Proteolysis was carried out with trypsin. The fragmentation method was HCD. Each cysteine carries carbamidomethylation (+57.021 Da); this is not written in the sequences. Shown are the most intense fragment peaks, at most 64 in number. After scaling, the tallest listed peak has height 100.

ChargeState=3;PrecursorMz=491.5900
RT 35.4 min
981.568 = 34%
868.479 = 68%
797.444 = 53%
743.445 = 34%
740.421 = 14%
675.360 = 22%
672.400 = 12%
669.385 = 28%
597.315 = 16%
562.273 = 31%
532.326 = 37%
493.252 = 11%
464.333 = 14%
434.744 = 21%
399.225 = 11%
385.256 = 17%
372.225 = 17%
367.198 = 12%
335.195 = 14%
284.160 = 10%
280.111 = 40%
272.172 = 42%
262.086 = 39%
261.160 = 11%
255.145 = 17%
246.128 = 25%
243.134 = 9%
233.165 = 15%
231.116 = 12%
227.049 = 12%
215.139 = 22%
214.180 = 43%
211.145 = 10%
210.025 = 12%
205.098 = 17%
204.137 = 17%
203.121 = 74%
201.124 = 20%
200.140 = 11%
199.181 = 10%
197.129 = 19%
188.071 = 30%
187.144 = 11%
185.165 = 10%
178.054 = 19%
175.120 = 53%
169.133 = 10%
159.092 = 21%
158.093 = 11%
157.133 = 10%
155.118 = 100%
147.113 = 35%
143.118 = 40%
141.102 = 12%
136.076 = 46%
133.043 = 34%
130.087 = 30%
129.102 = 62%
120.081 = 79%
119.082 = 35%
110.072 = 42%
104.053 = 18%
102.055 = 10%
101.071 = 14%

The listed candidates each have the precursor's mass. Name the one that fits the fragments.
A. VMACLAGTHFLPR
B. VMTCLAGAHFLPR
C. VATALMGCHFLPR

B, which is VMTCLAGAHFLPR. Matched b and y ions stand at 7 for A, 13 for B and 6 for C.

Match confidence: 99%
Ions assigned: 120.081 imm F; 203.121 a2; 868.479 y8; 797.444 y7; 175.120 y1; 272.172 y2; 110.072 imm H; 532.326 y4; 133.043 imm C(cam); 981.568 y9; 669.385 y5; 434.744 y8++; 104.053 imm M; 255.145 y2-NH3; 385.256 y3; 335.195 y5++; 740.421 y6; 231.116 b2; 158.093 y1-NH3; 399.225 y7++